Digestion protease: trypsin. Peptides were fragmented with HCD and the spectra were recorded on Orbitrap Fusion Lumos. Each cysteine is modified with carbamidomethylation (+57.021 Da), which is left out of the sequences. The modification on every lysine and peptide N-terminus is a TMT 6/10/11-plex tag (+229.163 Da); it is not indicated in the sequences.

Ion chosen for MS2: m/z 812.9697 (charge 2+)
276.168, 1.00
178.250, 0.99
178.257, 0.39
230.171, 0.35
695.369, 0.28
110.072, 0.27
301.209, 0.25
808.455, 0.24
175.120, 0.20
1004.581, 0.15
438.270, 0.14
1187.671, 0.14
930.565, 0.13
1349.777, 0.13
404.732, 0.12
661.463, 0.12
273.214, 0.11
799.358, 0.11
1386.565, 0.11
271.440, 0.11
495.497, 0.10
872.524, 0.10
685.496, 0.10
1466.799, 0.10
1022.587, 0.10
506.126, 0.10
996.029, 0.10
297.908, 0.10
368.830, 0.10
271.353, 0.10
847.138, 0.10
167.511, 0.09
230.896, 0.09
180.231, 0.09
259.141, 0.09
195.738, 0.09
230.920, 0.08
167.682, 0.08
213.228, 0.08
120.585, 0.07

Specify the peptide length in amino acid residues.
It has 12 residues.

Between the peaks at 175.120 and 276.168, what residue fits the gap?
The two peaks differ by 101.048; this matches threonine (T), residue mass 101.048.

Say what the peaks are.
y1 175.120
y2 276.168
y8 930.565
y10 1187.671
b1 301.209
b2 438.270
b4 695.369
b5 808.455
b7 1022.587
b10 1349.777
y2-NH3 259.141
b7-H2O 1004.581
a1 273.214
immonium H 110.072
cleaved tag 230.171

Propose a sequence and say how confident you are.
AHQEILTVIDTR, 99%

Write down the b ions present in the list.
b1, b2, b4, b5, b7 and b10.